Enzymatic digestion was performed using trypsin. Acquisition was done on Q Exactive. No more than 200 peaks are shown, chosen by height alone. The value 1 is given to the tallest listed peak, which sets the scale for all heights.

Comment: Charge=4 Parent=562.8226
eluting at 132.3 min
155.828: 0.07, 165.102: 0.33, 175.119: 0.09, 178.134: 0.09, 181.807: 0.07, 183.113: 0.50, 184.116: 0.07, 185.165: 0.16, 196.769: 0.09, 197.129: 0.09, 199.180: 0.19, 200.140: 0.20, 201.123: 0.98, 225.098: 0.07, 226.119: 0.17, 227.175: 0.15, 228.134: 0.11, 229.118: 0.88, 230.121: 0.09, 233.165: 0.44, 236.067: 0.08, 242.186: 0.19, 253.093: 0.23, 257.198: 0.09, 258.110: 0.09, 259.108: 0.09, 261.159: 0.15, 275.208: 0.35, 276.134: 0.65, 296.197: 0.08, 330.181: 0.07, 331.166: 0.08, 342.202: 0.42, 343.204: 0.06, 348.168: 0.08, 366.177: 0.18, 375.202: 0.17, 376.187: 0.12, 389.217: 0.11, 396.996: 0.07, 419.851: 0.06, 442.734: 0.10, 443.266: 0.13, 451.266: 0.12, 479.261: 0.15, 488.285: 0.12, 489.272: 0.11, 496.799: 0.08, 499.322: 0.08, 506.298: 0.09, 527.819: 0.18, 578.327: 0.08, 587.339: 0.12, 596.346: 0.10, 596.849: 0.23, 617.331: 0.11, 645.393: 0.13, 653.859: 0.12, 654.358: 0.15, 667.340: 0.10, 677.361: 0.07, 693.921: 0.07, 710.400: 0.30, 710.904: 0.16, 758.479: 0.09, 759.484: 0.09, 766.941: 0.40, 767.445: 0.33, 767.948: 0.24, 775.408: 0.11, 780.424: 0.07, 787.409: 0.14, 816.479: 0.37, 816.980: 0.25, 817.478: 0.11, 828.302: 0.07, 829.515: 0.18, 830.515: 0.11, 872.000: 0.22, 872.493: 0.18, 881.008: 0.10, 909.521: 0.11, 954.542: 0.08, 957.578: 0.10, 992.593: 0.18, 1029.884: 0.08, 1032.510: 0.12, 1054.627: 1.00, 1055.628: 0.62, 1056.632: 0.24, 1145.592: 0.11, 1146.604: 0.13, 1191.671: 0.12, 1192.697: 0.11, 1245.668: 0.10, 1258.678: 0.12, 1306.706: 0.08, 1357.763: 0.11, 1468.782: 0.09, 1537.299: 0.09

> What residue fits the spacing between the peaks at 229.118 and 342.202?
The peaks are 113.084 apart, matching leucine or isoleucine (L/I) with residue mass 113.084.

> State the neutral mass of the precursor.
Evaluating 4 × (m/z − 1.00728) gives 2247.261 Da.

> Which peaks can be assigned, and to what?
y2 at 275.208, y5 at 645.393, y6 at 758.479, y7 at 829.515, y8 at 957.578, y9 at 1054.627, y9^2+ at 527.819, y10 at 1191.671, y10^2+ at 596.346, y11 at 1306.706, y11^2+ at 653.859, y12^2+ at 710.400, y13^2+ at 766.941, y14^2+ at 816.479, y15^3+ at 587.339, b2 at 229.118, b3 at 342.202, b4 at 489.272, b5 at 617.331, y2-18 at 257.198, y4-17 at 499.322, y15-17^2+ at 872.000, a2 at 201.123, int. LL-28 at 199.180, int. QV-28 at 200.140, int. DH-28 at 225.098, int. PQ at 226.119, int. LL at 227.175, int. QV at 228.134, int. LF-28 at 233.165, int. LK at 242.186, int. DH at 253.093, int. EQ at 258.110, int. LF at 261.159, int. FQ at 276.134, int. LDH at 366.177, int. FQV at 375.202, int. DLF at 376.187, int. LFQ at 389.217, int. LLDH at 479.261, int. LFQV at 488.285, int. PQALEQ at 667.340, b2 iso1 at 230.121, b3 iso1 at 343.204, y11^2+ iso1 at 654.358, y12^2+ iso1 at 710.904, y6 iso1 at 759.484, y13^2+ iso1 at 767.445, y13^2+ iso2 at 767.948, y14^2+ iso1 at 816.980, y14^2+ iso2 at 817.478, y7 iso1 at 830.515, y9 iso1 at 1055.628, y9 iso2 at 1056.632

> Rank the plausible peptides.
  LDLFQVLLDHPQALEQLKK 0.99

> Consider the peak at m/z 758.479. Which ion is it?
m/z 758.479 represents y6, namely the last 6 residues (LEQLKK), charge 1+.

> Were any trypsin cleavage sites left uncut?
Count: 1. Location: after K18.

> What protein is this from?
D-serine dehydratase-like domain-containing protein (A0A8C4NYK0), residues 105 to 123.

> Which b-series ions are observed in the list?
b2, b3, b4 and b5.